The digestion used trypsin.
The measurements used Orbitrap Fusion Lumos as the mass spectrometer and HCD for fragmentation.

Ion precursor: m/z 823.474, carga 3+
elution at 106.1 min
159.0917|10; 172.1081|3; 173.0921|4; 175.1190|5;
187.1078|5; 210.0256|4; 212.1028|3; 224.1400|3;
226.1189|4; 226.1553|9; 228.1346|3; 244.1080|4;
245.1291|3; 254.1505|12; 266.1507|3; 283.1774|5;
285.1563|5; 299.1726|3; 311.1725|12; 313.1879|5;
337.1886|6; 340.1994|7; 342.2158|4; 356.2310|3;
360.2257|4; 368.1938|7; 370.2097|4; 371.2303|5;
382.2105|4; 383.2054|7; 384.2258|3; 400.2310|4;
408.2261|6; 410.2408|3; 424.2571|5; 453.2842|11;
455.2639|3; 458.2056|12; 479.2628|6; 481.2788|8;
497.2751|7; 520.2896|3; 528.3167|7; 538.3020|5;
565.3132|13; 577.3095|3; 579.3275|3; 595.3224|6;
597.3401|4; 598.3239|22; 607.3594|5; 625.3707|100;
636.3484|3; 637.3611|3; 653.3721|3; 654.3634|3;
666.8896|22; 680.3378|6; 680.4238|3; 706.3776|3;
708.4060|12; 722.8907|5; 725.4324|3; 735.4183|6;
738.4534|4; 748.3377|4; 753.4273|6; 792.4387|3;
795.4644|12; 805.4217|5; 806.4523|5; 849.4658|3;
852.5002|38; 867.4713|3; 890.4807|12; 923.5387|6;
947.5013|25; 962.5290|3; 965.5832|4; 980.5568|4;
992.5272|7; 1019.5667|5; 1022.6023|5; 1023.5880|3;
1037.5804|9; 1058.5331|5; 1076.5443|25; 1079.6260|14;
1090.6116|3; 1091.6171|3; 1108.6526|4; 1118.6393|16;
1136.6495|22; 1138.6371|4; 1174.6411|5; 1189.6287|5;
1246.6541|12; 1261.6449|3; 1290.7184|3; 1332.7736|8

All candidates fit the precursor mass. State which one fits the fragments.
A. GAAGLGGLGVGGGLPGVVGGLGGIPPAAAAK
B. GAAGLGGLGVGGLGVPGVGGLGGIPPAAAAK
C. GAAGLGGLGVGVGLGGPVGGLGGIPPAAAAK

B: GAAGLGGLGVGGLGVPGVGGLGGIPPAAAAK. Match counts for b and y ions: 17 for A, 20 for B and 18 for C.

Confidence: confident, 99%
Assigned peaks: 172.11: a3, 228.13: internal-GLG, 254.15: internal-GVP, 266.15: internal-PPA, 285.16: internal-GLGG, 299.17: internal-AGLG, 311.17: internal-GVPG, 313.19: y7++, 337.19: internal-PPAA, 342.22: y4-H2O, 360.23: y4, 368.19: internal-PGVGG, 370.21: b5, 382.21: internal-PAAAA, 408.23: internal-PPAAA, 479.26: internal-PPAAAA, 481.28: internal-PGVGGL, 528.32: y6, 579.33: b8-H2O, 597.34: b8, 625.37: y7, 636.35: b9-H2O, 654.36: b9, 666.89: y16++, 725.43: a10, 735.42: b10-H2O, 738.45: y8, 753.43: b10, 792.44: b11-H2O, 849.47: b12-H2O, 852.50: y10, 867.47: b12, 965.58: y11, 980.56: b13, 1019.57: b14-H2O, 1022.60: y12, 1037.58: b14, 1079.63: y13, 1108.65: a15, 1118.64: b15-H2O, 1136.65: b15, 1290.72: b17, 1332.77: y16